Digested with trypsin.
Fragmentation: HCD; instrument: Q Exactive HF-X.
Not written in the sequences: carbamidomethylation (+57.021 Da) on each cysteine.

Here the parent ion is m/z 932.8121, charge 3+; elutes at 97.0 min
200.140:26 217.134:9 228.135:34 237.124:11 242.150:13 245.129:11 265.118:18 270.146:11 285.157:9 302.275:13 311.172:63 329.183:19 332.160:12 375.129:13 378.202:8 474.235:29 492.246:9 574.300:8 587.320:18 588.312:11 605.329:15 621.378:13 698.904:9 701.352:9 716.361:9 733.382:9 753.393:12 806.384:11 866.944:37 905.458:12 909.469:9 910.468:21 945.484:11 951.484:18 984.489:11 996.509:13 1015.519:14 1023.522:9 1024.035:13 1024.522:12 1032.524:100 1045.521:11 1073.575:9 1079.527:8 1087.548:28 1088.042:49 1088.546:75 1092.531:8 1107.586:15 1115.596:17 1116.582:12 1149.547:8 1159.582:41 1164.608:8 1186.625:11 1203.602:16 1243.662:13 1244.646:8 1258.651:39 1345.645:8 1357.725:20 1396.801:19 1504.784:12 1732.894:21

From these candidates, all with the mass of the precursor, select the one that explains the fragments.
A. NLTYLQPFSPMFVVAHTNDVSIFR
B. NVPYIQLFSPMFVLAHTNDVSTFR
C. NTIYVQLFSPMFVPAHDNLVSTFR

A, namely NLTYLQPFSPMFVVAHTNDVSIFR.

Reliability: secure, 99%
Matched peaks:
- 200.140: a2
- 217.134: int(PF-CO)
- 228.135: b2
- 237.124: int(TY-CO)
- 242.150: int(LQ)
- 245.129: int(PF)
- 265.118: int(TY)
- 311.172: b3-H2O
- 329.183: b3
- 332.160: int(PFS)
- 378.202: int(LTY)
- 474.235: b4-H2O
- 492.246: b4
- 587.320: b5-H2O
- 588.312: b5-NH3
- 605.329: b5
- 621.378: y5
- 716.361: b6-NH3
- 733.382: b6
- 866.944: y15++
- 910.468: y16++
- 951.484: y8
- 1023.522: y18-H2O++
- 1032.524: y18++
- 1079.527: b19-H2O++
- 1087.548: y19-H2O++
- 1088.042: y19-NH3++
- 1088.546: y9
- 1159.582: y10
- 1258.651: y11
- 1357.725: y12
- 1504.784: y13
- 1732.894: y15